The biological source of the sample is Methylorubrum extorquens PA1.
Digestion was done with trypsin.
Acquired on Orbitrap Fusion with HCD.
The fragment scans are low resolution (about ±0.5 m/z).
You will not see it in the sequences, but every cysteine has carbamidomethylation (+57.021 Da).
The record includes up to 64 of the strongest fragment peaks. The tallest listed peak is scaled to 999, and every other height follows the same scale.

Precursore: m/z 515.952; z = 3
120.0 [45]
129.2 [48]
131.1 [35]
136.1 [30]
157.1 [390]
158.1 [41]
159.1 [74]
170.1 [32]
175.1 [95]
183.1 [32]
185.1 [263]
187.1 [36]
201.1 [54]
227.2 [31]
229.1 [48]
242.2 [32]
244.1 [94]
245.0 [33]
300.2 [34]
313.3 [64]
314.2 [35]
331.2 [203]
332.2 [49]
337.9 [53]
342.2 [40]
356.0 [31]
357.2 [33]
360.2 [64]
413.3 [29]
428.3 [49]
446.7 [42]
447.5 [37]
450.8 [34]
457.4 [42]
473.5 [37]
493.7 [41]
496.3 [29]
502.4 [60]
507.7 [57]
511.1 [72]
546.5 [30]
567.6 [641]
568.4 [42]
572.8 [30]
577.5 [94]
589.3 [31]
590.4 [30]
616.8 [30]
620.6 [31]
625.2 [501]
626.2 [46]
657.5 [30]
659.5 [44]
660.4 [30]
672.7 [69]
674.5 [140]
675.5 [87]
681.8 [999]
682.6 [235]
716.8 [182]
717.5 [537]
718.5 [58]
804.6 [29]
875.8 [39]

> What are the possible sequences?
LALDLQAFEVDRR, probability 0.99

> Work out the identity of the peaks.
120.0 immonium F, 157.1 a(2) or y(1)-H2O, 175.1 y(1), 185.1 b(2), 331.2 y(2), 413.3 b(4), 446.7 y(7)^2+, 567.6 y(9)^2+, 625.2 y(10)^2+, 674.5 y(5), 681.8 y(11)^2+, 716.8 y(12)^2+

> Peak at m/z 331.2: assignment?
m/z 331.2 corresponds to y(2), i.e. the last 2 residues (RR), charge 1+.

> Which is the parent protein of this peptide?
BLUF domain-containing protein (KEC54_00355, A0AAX3WHP2), residues 131 to 143.

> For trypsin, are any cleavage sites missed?
Missed sites: 1, after R12.